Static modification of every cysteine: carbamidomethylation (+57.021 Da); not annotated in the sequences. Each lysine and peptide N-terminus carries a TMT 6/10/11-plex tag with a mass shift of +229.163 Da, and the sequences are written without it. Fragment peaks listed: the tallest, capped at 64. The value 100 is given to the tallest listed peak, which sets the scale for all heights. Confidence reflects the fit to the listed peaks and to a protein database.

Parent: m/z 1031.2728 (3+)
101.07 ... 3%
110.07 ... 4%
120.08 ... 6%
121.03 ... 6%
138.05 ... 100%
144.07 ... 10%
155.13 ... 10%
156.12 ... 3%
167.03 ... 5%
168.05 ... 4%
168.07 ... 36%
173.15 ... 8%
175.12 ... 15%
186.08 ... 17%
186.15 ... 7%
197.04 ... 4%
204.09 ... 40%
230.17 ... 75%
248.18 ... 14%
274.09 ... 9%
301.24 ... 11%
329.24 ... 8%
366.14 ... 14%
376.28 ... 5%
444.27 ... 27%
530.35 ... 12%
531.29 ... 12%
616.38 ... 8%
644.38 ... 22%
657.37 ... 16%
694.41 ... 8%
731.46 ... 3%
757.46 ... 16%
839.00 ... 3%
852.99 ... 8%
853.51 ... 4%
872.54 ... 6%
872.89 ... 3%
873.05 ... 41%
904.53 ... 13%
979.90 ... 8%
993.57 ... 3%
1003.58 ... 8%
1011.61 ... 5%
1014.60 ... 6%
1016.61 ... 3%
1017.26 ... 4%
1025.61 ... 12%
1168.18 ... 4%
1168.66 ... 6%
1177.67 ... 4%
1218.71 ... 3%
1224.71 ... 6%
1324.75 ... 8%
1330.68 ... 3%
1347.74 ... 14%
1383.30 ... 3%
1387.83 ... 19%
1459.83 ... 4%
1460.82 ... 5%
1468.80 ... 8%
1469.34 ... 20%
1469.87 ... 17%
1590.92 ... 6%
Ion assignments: 175.12 y(1) +R, 657.37 y(6), 1177.67 y(8) +YK, 1387.83 y(10) +PI, 694.41 y(10)²⁺, 873.05 y(11)²⁺ +K, 1168.18 y(16)²⁺, 1224.71 y(17)²⁺ +I, 1324.75 y(19)²⁺ +SL, 329.24 b(1) +V, 444.27 b(2) +D, 531.29 b(3) +S, 644.38 b(4) +L, 757.46 b(5) +I, 904.53 b(6) +F, 1003.58 b(7) +V, 1347.74 b(10) +QTD, 852.99 b(11)²⁺ +K, 301.24 a(1), 616.38 a(4), 1025.61 parent-NH3³⁺, 731.46 int(KPIY), 101.07 immonium Q, 120.08 immonium F, 230.17 cleaved tag
Hits:
1) VDSLIFVQTDKPIYKPGQTVR | near certain, 99%
Monoisotopic mass: 3090.8050 Da; Matched intensity: 46%; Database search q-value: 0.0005; Measured neutral mass: 3090.797 Da

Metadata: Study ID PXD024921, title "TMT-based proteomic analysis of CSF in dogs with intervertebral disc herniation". Source organism: Canis lupus familiaris. The sample: material: cerebrospinal fluid; multiplexed groups: intervertebral disc herniation and healthy control, with pooled internal standard. Digest: trypsin. What were the spectra measured on? Q Exactive Plus.